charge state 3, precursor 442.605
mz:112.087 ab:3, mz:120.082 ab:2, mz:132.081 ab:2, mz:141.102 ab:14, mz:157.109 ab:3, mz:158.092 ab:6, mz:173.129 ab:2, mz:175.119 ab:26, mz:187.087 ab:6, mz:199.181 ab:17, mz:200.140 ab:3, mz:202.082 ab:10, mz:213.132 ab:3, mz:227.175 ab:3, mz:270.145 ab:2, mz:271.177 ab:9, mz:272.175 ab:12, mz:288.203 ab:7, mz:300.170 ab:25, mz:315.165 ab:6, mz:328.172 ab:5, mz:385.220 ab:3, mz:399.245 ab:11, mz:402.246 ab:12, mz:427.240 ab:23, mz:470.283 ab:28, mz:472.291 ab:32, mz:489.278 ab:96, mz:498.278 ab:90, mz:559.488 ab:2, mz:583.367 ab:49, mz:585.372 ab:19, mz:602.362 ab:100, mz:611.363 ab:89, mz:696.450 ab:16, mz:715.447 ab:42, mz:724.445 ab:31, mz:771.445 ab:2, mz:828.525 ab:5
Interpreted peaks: 175.119 is y1; 288.203 is y2; 402.246 is y3; 489.278 is y4; 602.362 is y5; 715.447 is y6; 828.525 is y7; 328.172 is b4; 427.240 is b5; 498.278 is b6; 611.363 is b7; 724.445 is b8; 157.109 is y1-H2O; 158.092 is y1-NH3; 271.177 is y2-NH3; 385.220 is y3-NH3; 399.245 is a5; 470.283 is a6; 583.367 is a7; 696.450 is a8; 199.181 is internal LL-CO; 202.082 is internal SN; 227.175 is internal LL; 315.165 is internal LSN; 112.087 is R-NH3 immonium
ID: RGGGVALLLSNIR - 0.99
Chemical formula: C57H104N20O16 | Calculated mass: 1324.7939 Da | Bond coverage: 9 of 12 | Neutral mass: 1324.793 Da | Residues whose order the peaks leave open: R1-G4

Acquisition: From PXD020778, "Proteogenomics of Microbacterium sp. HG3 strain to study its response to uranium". The sample was prepared from Microbacterium sp. Experimental condition: strain: HG3. The protein sample was treated with trypsin for digestion. The spectra were recorded on Q Exactive HF.